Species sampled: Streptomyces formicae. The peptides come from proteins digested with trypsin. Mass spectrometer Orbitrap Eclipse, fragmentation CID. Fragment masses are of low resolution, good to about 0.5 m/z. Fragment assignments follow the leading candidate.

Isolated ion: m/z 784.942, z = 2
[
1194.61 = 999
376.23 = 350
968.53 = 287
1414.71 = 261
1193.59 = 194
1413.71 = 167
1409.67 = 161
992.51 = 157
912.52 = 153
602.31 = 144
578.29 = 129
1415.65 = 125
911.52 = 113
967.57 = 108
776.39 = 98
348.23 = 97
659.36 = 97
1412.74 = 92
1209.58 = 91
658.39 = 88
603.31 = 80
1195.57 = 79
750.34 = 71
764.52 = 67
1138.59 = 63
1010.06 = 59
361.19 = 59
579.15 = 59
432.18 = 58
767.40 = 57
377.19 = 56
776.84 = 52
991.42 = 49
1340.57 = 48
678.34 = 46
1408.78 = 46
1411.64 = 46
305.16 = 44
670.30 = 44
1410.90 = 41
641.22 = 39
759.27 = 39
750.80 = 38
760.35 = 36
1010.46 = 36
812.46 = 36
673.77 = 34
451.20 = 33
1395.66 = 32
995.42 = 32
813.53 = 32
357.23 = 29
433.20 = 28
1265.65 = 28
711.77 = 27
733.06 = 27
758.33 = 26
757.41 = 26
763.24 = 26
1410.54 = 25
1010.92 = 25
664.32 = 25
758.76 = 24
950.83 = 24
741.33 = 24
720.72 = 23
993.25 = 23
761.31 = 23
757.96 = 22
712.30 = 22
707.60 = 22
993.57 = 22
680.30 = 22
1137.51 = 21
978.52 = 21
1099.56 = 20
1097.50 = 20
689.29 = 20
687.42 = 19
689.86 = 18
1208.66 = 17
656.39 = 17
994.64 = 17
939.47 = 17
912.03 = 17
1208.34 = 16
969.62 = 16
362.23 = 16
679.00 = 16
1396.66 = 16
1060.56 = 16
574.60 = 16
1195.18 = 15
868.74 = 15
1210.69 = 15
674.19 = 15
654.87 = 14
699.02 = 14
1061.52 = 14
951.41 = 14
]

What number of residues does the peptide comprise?
Residue count: 11.

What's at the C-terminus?
Arginine, written R.

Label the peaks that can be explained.
361.19 (y(2) +WR), 432.18 (y(3) +A), 658.39 (y(5) +PE), 757.41 (y(6) +V), 967.57 (y(8) +PL), 1193.59 (y(10) +PE), 376.23 (b(1) +[TMTpro]-A), 602.31 (b(3) +PE), 812.46 (b(5) +PL), 911.52 (b(6) +V), 1208.66 (b(9) +PEA), 641.22 (y(5)-NH3), 348.23 (a(1)), 362.23 (y(2) M+1), 377.19 (b(1) M+1)

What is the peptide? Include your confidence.
[TMTpro]-APEPLVPEAWR
Confidence: 99%
Could also be: none close

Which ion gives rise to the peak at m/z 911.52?
m/z 911.52 is due to b(6), that is, the first 6 residues (APEPLV), charge 1+.

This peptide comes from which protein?
Carrier domain-containing protein (KY5_2298c, A0A291Q723), residues 1394 to 1404.

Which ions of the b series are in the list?
b1, b3, b5, b6 and b9.

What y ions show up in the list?
y2, y3, y5, y6, y8 and y10.